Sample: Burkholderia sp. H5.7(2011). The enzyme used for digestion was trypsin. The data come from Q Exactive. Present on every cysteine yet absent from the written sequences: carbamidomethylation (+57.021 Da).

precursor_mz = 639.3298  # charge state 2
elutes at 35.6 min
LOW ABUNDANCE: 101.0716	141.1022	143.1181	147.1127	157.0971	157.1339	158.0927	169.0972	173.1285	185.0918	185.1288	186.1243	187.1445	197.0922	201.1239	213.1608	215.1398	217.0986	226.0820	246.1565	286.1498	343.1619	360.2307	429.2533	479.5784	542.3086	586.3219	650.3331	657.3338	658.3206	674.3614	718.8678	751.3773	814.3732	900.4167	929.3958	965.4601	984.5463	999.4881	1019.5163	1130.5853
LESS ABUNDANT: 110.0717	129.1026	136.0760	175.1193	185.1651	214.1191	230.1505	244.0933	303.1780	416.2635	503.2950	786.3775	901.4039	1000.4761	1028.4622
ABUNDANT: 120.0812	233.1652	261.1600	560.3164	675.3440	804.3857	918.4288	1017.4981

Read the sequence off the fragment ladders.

The neutral mass of the precursor (m/z 639.3298, 2+) is 1276.645 Da.

y-ion series, C-terminus onward, starting at 19.018 (water plus a proton):
y1 175.1193: +156.1015 = R
y2 246.1565: +71.0372 = A
y3 303.1780: +57.0215 = G
y4 416.2635: +113.0855 = L/I
y5 503.2950: +87.0315 = S
y6 560.3164: +57.0214 = G
y7 675.3440: +115.0276 = D
y8 804.3857: +129.0417 = E
y9 918.4288: +114.0431 = N
y10 1017.4981: +99.0693 = V
y11 1130.5853: +113.0872 = L/I
The gap from the last y ion to the whole peptide (MH+) is 147.07, which corresponds to F

b-ion ladder, read starting at the N-terminus, from a single proton (1.007):
b2 261.1600: +260.1527 = maybe F + L/I; order not shown
b3 360.2307: +99.0707 = V

The peptide in the match is FLVNEDGSLGAR, at 1276.641 Da by calculation. Telling L from I takes more than these masses.

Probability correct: 99%
Fragment ions: 175.1193: y1, 246.1565: y2, 303.1780: y3, 416.2635: y4, 503.2950: y5, 560.3164: y6, 675.3440: y7, 804.3857: y8, 918.4288: y9, 1017.4981: y10, 1130.5853: y11, 261.1600: b2, 360.2307: b3, 158.0927: y1-NH3, 286.1498: y3-NH3, 542.3086: y6-H2O, 657.3338: y7-H2O, 658.3206: y7-NH3, 786.3775: y8-H2O, 900.4167: y9-H2O, 901.4039: y9-NH3, 999.4881: y10-H2O, 1000.4761: y10-NH3, 233.1652: a2, 173.1285: int(SL-CO), 185.1651: int(LV-CO), 186.1243: int(VN-CO), 201.1239: int(SL), 213.1608: int(LV), 214.1191: int(VN), 226.0820: int(NE-H2O), 244.0933: int(NE), 343.1619: int(VNE), 120.0812: immonium F